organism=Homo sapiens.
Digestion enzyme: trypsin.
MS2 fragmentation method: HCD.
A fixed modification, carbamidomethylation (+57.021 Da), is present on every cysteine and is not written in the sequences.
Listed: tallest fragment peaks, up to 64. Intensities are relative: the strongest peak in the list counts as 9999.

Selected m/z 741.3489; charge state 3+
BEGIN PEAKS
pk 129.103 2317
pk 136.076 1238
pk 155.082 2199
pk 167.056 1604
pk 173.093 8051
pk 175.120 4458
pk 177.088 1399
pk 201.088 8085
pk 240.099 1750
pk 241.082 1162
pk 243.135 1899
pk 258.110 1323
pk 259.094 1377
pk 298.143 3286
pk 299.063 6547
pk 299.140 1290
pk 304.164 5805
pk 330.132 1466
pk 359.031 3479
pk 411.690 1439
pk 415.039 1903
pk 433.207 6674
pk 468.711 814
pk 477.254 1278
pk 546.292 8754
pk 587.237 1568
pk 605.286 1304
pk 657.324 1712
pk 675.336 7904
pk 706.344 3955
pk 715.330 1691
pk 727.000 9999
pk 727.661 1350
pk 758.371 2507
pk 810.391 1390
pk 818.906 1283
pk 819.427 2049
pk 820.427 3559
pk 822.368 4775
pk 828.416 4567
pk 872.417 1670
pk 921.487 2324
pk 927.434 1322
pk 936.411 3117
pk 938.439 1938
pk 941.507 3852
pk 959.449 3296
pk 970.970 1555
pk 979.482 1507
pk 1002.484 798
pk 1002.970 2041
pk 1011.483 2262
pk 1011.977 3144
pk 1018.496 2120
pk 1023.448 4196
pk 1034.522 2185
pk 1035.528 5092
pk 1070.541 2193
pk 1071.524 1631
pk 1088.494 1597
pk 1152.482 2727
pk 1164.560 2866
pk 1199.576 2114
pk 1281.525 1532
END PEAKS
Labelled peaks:
a2	173.093
y1	175.120
b2	201.088
int(EQ-H2O)	240.099
int(EE-H2O)	241.082
int(LE)	243.135
int(EQ)	258.110
int(EE)	259.094
y2	304.164
b3	330.132
y6++	411.690
y3	433.207
y7++	468.711
y4	546.292
b5	587.237
y5-H2O	657.324
y5	675.336
b6	715.330
y6-CH4SO	758.371
y6	822.368
b7	828.416
y7-CH4SO	872.417
y7	936.411
y15-NH3++	938.439
b8	941.507
y8-CH4SO	959.449
y16-CH4SO++	979.482
y16-NH3++	1002.970
y16++	1011.483
y16++ 13C	1011.977
y8	1023.448
b9	1070.541
y9-CH4SO	1088.494
y9	1152.482
b10	1199.576
y10	1281.525
Candidates, best first:
#1 AEEQEKLLEESNM(ox)ELEER, probability 0.99
Protein: Kinesin-like protein KIF3A (KIF3A, Q9Y496)
Neutral mass: 2221.025 Da
Order taken from the database: A1-E2, Q4-E5